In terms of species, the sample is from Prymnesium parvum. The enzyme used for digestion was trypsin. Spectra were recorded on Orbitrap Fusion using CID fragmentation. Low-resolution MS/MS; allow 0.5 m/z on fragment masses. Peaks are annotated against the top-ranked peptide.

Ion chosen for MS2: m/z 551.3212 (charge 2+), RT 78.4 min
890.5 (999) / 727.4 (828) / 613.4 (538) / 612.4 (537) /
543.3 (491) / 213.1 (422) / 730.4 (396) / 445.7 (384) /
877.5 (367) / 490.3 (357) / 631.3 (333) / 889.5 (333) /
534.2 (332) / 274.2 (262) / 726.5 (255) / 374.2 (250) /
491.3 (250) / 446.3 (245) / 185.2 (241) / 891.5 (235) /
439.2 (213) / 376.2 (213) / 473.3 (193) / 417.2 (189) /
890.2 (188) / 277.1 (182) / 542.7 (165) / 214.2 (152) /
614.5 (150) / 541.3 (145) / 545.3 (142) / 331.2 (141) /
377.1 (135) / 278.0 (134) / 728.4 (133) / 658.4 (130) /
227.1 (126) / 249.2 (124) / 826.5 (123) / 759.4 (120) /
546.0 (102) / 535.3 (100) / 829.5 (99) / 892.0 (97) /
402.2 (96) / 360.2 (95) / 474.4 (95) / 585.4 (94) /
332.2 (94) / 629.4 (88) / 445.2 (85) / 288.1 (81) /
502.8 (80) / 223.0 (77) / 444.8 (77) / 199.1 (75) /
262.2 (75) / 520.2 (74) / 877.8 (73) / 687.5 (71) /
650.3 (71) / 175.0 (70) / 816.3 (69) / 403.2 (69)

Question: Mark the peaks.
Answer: 175.0 -> y1 | 274.2 -> y2 | 402.2 -> y3 | 612.4 -> y5 | 726.5 -> y6 | 889.5 -> y7 | 445.7 -> y7++ | 213.1 -> b2 | 376.2 -> b3 | 490.3 -> b4 | 473.3 -> b4-NH3 | 185.2 -> a2

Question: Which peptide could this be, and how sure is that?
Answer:
1) VLYNPLQVR - 98%

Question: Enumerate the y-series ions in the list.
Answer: y1, y2, y3, y5, y6 and y7.

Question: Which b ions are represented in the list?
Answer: b2, b3 and b4.

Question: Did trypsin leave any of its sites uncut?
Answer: Count: 0.